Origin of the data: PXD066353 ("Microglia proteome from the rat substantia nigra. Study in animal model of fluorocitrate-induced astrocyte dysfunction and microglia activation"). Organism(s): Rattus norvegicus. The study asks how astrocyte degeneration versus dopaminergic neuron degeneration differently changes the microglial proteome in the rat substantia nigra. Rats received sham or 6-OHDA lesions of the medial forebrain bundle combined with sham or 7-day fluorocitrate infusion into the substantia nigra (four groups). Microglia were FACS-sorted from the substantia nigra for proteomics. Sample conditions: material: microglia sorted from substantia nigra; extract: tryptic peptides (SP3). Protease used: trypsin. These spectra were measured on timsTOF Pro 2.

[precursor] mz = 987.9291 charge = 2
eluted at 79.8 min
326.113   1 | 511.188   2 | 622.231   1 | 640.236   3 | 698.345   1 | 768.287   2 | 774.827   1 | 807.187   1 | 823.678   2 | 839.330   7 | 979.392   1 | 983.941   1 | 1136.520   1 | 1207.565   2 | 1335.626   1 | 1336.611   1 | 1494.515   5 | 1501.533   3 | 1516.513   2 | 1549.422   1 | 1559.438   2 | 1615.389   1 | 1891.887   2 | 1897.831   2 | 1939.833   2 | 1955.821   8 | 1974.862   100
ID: NEAIQAAHDSVAQEGQC(triox)R - 40% / something unlisted - 60%
Neutral mass: 1973.844 Da
Peaks accounted for: y2 (326.113), y4 (511.188), y5 (640.236), y6 (768.287), y7 (839.330), b7 (698.345), b11 (1136.520), b12 (1207.565), b13 (1335.626), y5-H2O (622.231), parent (1974.862)